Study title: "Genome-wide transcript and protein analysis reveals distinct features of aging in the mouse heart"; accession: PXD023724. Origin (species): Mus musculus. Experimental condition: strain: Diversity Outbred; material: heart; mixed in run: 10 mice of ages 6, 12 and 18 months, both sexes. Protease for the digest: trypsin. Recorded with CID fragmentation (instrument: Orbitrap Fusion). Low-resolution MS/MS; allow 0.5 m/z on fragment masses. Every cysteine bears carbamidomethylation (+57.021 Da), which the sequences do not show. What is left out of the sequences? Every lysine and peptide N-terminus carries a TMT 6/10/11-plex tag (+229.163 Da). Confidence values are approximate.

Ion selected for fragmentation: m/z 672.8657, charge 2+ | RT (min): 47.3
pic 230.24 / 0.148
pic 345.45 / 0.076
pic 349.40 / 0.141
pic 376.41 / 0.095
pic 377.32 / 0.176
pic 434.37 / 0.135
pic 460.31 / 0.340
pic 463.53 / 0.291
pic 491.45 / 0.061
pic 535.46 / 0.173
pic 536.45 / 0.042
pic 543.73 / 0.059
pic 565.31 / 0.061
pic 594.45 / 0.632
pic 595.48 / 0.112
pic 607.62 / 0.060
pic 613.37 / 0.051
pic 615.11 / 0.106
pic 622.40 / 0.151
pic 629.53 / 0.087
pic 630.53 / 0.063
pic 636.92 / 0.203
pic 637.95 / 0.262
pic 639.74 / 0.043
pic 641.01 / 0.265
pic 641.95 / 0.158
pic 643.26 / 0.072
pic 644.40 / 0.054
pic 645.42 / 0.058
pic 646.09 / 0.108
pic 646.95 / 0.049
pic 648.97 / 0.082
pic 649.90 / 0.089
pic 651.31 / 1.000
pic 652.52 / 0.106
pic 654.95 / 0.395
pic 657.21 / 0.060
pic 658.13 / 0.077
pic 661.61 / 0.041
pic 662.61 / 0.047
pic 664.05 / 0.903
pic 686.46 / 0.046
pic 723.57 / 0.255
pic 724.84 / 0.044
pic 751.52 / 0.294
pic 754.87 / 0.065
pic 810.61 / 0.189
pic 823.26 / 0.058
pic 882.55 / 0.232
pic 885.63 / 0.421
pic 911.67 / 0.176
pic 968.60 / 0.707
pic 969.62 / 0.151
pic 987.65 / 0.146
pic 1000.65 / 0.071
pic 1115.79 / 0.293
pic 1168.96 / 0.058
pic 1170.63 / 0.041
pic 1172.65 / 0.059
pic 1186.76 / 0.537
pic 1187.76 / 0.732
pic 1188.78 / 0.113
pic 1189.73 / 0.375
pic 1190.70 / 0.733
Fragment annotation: [(376.41, "y1"), (463.53, "y2"), (594.45, "y3"), (723.57, "y4"), (810.61, "y5"), (911.67, "y6"), (968.60, "y7"), (377.32, "b1"), (434.37, "b2"), (535.46, "b3"), (622.40, "b4"), (751.52, "b5"), (882.55, "b6"), (969.62, "b7"), (349.40, "a1"), (664.05, "parent-H2O++"), (536.45, "b3 isotope"), (595.48, "y3 isotope")]
Sequence: FGTSEMSK (near certain, 99%)
Mods: only the fixed ones | Elemental formula: C53[13C]8H99N11[15N]2O18S | Calculated mass: 1343.7161 Da | Bond coverage: 7 of 7 | Taxon: Mus musculus | Neutral mass: 1343.717 Da | Order not shown by the fragments: none